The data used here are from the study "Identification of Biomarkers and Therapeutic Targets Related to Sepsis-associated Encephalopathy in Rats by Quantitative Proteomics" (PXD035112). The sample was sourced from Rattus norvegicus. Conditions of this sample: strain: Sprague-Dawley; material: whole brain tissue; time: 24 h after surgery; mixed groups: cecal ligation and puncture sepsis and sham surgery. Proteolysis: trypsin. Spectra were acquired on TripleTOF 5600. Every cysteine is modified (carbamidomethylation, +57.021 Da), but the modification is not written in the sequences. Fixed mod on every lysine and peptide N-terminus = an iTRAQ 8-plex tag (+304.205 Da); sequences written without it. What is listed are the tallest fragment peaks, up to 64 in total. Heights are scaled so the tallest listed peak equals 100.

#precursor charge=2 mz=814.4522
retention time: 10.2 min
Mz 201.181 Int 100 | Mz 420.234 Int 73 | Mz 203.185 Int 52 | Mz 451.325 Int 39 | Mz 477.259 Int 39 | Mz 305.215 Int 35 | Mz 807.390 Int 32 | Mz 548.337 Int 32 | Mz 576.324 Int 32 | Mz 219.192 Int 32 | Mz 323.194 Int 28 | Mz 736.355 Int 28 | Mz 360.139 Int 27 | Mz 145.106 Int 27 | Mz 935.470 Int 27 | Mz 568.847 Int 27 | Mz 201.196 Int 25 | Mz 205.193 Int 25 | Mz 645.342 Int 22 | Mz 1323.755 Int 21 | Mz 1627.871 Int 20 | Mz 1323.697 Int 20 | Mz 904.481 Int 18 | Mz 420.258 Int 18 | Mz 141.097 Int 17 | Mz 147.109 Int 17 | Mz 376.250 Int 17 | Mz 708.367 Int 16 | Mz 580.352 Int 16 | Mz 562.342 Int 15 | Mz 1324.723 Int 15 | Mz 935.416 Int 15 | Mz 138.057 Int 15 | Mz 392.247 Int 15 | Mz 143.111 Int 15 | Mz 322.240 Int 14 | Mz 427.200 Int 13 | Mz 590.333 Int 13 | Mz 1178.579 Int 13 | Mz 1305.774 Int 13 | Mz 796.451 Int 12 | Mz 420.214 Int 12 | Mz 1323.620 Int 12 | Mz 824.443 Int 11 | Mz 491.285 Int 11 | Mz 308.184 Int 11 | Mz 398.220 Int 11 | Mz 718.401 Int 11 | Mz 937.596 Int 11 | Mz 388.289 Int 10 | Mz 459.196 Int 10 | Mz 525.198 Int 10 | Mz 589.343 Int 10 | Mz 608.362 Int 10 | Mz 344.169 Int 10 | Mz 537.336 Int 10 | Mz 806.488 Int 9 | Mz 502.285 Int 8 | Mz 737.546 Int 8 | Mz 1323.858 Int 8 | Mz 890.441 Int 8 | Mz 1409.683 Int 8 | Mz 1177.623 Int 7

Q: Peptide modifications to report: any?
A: No modifications to list.

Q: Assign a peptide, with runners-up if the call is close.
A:
1. DGVCAQIEK - confident, 99%

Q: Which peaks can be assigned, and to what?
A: y1 at 451.325 | y2 at 580.352 | b1 at 420.234 | b2 at 477.259 | b3 at 576.324 | b4 at 736.355 | b5 at 807.390 | b6 at 935.470 | y2-H2O at 562.342 | a1 at 392.247 | a3 at 548.337 | precursor at 1627.871 | int. VCAQ at 459.196

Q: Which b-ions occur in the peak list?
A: b1, b2, b3, b4, b5 and b6.

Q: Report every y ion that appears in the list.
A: y1 and y2.